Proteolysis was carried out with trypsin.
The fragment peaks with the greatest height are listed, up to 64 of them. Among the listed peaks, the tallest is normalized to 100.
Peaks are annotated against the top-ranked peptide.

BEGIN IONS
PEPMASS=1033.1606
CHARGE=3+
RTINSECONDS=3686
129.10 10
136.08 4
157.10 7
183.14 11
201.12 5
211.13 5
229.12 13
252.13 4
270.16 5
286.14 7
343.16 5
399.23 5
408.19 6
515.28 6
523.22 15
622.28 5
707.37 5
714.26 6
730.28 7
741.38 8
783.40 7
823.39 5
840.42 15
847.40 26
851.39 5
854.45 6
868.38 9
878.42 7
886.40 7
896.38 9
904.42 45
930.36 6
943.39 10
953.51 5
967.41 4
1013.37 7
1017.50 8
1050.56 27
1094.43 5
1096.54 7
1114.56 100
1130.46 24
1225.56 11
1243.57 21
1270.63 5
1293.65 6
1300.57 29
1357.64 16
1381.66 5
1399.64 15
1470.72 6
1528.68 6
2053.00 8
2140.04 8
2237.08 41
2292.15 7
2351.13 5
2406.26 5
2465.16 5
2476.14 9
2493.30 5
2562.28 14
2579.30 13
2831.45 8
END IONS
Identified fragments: y1-H2O 129.10 | imm. Y 136.08 | internal GV 157.10 | internal TV 201.12 | internal VE 229.12 | internal GVE 286.14 | internal NID 343.16 | internal IGVE 399.23 | y3 408.19 | y4 523.22 | y7-CH4SO 783.40 | y8-CH4SO 840.42 | y7 847.40 | y8-H2O 886.40 | y8 904.42 | y9 1017.50 | y10-CH4SO 1050.56 | y10-H2O 1096.54 | y10 1114.56 | b10 1130.46 | y12-CH4SO 1293.65 | b12 1300.57 | y12 1357.64 | b13 1399.64 | y13 1470.72 | b14 1528.68
Peptide call: YSGENYTDTVIGVEVLNEPLGPNIDM[Oxidation]NK - 0.99
Mods: oxidation on M26
Precursor error: +0.1 ppm
Bond coverage: 12 of 27